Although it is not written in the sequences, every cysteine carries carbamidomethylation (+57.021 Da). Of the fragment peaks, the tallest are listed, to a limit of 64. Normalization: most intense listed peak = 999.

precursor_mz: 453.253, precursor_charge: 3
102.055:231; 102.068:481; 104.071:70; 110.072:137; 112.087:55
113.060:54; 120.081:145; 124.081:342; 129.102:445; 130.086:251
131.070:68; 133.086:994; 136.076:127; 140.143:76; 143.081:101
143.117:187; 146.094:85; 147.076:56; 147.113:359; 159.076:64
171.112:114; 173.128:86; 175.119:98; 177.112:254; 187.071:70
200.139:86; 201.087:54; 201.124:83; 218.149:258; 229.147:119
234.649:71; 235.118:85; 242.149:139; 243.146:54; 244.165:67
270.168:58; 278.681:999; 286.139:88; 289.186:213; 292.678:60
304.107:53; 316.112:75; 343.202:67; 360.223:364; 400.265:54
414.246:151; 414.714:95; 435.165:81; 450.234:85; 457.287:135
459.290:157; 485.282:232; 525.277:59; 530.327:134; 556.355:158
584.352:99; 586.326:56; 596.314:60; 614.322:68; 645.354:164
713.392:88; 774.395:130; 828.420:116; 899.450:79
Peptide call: RKEAVEDAVAAAK (confidence 0.99)
Molecular formula: C57H100N18O20
Calculated mass: 1356.7361 Da
Backbone bonds with an ion: 10 of 12
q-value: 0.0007
Protein: Chaperonin GroEL 1 (groEL1, A0QSS4)
Position in protein: 390-402
Organism: Mycolicibacterium smegmatis
Neutral mass: 1356.737 Da
Order not fixed by the main ion series: R1-E3
Ions assigned: y1-H2O+ 129.102; y4+ 360.223; y1+ 147.113; y2+ 218.149; y1-NH3+ 130.086; b4+ 485.282; imm E 102.055; y3+ 289.186; y7+ 645.354; a5+ 556.355; y5+ 459.290; b3+ 414.246; int(AVA) 242.149; a4+ 457.287; y6+ 530.327; y8+ 774.395; b7+ 828.420; b5+ 584.352; b7++ 414.714; b6+ 713.392; int(DAV) 286.139; y2-H2O+ 200.139; b8++ 450.234; y2-NH3+ 201.124; b8+ 899.450; int(EDA) 316.112; b5++ 292.678; imm R-NH3 112.087; b4++ 243.146

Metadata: The sample was obtained from Mycolicibacterium smegmatis MC2 155. Protease: trypsin. The peptides were measured on Q Exactive.